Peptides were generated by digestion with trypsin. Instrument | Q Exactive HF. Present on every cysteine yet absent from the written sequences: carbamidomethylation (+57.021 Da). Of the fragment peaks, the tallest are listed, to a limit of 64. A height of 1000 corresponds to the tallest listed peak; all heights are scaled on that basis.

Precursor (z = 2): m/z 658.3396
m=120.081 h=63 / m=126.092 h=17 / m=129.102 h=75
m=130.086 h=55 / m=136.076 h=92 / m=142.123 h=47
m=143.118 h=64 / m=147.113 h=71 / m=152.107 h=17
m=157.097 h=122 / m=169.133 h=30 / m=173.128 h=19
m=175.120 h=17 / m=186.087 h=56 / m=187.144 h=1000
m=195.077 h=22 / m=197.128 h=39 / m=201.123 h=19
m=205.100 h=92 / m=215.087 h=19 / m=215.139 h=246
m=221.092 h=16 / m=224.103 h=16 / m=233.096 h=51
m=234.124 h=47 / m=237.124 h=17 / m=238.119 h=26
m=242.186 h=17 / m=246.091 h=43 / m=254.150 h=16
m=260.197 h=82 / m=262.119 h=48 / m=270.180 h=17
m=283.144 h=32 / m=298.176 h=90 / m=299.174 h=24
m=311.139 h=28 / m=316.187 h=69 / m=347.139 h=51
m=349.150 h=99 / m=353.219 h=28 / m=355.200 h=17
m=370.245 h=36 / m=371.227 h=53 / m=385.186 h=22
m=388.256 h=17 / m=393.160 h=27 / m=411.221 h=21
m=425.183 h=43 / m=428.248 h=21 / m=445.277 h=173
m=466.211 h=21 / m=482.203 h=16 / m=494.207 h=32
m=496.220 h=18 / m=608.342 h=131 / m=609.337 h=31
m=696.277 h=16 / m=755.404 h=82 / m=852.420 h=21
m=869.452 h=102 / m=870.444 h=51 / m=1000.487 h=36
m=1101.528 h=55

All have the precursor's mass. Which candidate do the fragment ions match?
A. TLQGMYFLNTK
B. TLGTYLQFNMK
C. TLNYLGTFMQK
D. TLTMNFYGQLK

It is D, TLTMNFYGQLK.

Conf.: 99%
Fragment ions: 187.14 [a2], 215.14 [b2], 445.28 [y4], 608.34 [y5], 869.45 [y7], 349.15 [int. YGQ], 136.08 [imm. Y], 205.10 [int. TM-CO], 298.18 [b3-H2O], 755.40 [y6], 260.20 [y2], 129.10 [y1-H2O], 147.11 [y1], 316.19 [b3], 120.08 [imm. F], 186.09 [int. GQ], 130.09 [y1-NH3], 1101.53 [y9], 371.23 [y3-NH3], 233.10 [int. TM], 347.14 [int. TMN], 262.12 [int. NF], 234.12 [int. NF-CO], 425.18 [int. NFY], 246.09 [int. MN], 197.13 [b2-H2O], 370.25 [y3-H2O], 1000.49 [y8], 283.14 [int. FY-CO], 494.21 [int. TMNF], 311.14 [int. FY], 393.16 [int. MNF], 299.17 [int. GQL], 852.42 [y7-NH3], 428.25 [y4-NH3], 215.09 [int. TM-H2O], 496.22 [int. FYGQ], 242.19 [y2-H2O], 388.26 [y3], 221.09 [int. YG], 482.20 [int. NFYG]